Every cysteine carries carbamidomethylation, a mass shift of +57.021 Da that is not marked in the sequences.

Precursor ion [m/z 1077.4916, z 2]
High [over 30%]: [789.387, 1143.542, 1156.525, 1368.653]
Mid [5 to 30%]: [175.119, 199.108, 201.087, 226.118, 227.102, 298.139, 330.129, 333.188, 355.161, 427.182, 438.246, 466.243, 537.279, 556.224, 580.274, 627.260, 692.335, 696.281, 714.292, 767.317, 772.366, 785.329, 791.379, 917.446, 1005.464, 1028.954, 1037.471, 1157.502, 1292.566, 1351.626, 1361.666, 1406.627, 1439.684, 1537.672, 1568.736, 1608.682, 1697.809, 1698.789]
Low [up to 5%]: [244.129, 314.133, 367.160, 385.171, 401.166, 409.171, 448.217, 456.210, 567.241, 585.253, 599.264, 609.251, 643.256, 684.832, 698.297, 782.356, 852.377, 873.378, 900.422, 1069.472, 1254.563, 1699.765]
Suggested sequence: ASPEAEEAPQPEQPPFDASR as its M+1 isotope [90%]
Monoisotopic mass: 2151.9709 Da; Matched intensity: 69%; Backbone bonds with an ion: 12 of 19; Neutral mass: 2152.969 Da (M+1 peak)
Ion assignments: 175.119 y(1) | 333.188 y(3) | 448.217 y(4) | 692.335 y(6) | 789.387 y(7) | 917.446 y(8) | 1143.542 y(10) | 1368.653 y(12) | 684.832 y(12)++ | 1439.684 y(13) | 1568.736 y(14) | 385.171 b(4) | 456.210 b(5) | 585.253 b(6) | 714.292 b(7) | 785.329 b(8) | 772.366 y(7)-NH3 | 900.422 y(8)-NH3 | 1254.563 y(11)-NH3 | 1351.626 y(12)-NH3 | 367.160 b(4)-H2O | 567.241 b(6)-H2O | 696.281 b(7)-H2O | 767.317 b(8)-H2O | 199.108 int. PE-CO | 201.087 int. EA | 226.118 int. PQ | 227.102 int. PE | 298.139 int. PEA | 314.133 int. SPE | 330.129 int. EAE | 355.161 int. QPE | 401.166 int. AEEA | 427.182 int. PEAE | 556.224 int. PEAEE | 580.274 int. PQPEQ | 627.260 int. PEAEEA

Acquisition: The study covers Alteromonas macleodii and Ruegeria pomeroyi DSS-3. Sample conditions: strain: DSS-3; material: cells; medium: glucose + acetate. Proteins were digested with trypsin. Spectra from Orbitrap Fusion.